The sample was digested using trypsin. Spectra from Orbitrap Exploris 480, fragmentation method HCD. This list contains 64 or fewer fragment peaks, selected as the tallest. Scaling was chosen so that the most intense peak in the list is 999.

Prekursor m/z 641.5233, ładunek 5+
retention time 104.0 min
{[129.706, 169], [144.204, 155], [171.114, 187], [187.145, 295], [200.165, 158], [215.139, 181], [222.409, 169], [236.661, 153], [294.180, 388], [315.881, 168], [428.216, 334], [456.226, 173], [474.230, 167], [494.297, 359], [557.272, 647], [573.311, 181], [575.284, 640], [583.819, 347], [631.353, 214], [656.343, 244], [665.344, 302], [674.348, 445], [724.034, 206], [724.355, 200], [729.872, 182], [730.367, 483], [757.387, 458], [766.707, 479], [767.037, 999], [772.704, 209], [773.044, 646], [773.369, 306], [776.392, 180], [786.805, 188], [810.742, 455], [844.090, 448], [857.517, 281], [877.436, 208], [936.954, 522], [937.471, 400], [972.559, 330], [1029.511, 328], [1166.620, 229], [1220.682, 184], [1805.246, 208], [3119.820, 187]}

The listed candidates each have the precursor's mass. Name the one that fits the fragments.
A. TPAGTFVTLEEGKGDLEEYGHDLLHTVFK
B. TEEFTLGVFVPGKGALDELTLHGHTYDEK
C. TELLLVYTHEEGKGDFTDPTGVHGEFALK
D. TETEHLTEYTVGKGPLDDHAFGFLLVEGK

The answer is TPAGTFVTLEEGKGDLEEYGHDLLHTVFK, option A. Tally of matched b and y ions: 16 for A, 2 for B, 1 for C and 1 for D.

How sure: 99%
Peak assignments:
171.114,a2
187.145,int TL-CO
215.139,int TL
294.180,y2
428.216,b5
474.230,int PAGTF
494.297,y4
557.272,b6-H2O
575.284,b6
583.819,y10++
631.353,y5
656.343,b7-H2O
665.344,y11++
674.348,b7
729.872,y12++
757.387,b8-H2O
772.704,y20+++
844.090,y22+++
857.517,y7
936.954,y16++
972.559,y8
1029.511,y18++
1166.620,y10